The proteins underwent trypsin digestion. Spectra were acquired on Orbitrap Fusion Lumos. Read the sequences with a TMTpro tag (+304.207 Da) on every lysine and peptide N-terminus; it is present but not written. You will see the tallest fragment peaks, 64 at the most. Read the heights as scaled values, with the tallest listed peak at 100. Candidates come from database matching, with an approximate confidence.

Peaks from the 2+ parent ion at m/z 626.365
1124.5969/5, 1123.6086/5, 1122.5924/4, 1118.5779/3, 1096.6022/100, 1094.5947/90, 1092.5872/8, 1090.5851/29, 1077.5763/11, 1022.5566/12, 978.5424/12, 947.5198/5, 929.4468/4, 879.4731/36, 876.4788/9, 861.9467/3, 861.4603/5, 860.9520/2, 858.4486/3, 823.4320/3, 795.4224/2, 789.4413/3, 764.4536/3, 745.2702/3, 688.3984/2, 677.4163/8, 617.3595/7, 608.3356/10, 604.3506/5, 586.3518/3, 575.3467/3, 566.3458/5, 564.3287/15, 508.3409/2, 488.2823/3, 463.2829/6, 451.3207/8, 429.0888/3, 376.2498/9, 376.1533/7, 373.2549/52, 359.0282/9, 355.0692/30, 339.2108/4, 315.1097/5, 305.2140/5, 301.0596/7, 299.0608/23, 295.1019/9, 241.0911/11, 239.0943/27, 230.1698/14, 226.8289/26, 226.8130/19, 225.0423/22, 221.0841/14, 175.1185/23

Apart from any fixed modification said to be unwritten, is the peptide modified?
Yes. What should be reported: deamidation on N6.

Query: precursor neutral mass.
1250.715 Da, from (m/z − 1.00728) × 2.

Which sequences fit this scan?
ASTISN(+0.98)VVR 99%

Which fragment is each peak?
175.1185 = y1; 373.2549 = y3; 488.2823 = y4; 688.3984 = y6; 789.4413 = y7; 876.4788 = y8; 376.2498 = b1; 463.2829 = b2; 564.3287 = b3; 677.4163 = b4; 764.4536 = b5; 879.4731 = b6; 978.5424 = b7; 861.4603 = b6-H2O; 617.3595 = p-H2O^2+; 305.2140 = whole tag

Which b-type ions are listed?
b1, b2, b3, b4, b5, b6 and b7.

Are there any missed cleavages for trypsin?
Count: 0.

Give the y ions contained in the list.
y1, y3, y4, y6, y7 and y8.